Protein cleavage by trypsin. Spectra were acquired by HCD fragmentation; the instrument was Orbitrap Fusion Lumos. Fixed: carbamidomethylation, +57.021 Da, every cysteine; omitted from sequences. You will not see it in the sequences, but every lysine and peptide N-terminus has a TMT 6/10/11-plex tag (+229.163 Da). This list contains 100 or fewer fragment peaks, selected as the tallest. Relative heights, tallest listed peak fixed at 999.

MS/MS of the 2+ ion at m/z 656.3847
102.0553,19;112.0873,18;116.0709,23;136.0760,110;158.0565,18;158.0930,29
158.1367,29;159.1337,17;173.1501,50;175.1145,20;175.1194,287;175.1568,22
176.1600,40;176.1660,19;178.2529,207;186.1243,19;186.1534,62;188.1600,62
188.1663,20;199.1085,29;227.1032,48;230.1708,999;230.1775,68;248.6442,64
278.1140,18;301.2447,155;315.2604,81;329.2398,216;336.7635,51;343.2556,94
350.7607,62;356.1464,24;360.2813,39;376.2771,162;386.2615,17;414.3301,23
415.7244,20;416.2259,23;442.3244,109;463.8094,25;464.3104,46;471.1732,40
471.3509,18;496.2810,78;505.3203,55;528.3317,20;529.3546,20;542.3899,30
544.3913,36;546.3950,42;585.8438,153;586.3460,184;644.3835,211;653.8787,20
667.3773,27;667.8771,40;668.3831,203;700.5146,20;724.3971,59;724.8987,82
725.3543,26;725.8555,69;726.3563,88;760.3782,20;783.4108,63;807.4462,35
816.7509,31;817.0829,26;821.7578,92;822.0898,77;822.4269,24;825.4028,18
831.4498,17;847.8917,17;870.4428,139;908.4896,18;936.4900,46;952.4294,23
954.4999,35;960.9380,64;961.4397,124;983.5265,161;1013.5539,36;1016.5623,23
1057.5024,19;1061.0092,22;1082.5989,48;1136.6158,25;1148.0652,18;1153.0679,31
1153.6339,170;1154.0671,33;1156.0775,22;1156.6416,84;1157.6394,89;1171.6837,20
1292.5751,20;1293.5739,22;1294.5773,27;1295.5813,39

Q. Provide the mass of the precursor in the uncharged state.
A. M = (m/z − 1.00728) × 2 = 1310.755 Da.

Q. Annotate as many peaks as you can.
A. 230.17 -> whole tag; 329.24 -> b1; 644.38 -> b4; 668.38 -> y3; 376.28 -> y1; 983.53 -> y6; 301.24 -> a1; 870.44 -> y5; 136.08 -> immonium Y; 442.32 -> b2; 783.41 -> y4; 505.32 -> y2; 936.49 -> b6; 807.45 -> b5; 414.33 -> a2; 529.35 -> b3; 102.06 -> immonium E; 908.49 -> a6

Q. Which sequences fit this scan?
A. VISDYEK
Confidence: confident, 99%
Close rivals: none close

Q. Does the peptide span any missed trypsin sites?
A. No, none.

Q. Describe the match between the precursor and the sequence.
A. Compared with the calculated m/z (656.3817), the error amounts to +4.6 ppm.

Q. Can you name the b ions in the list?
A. b1, b2, b3, b4, b5 and b6.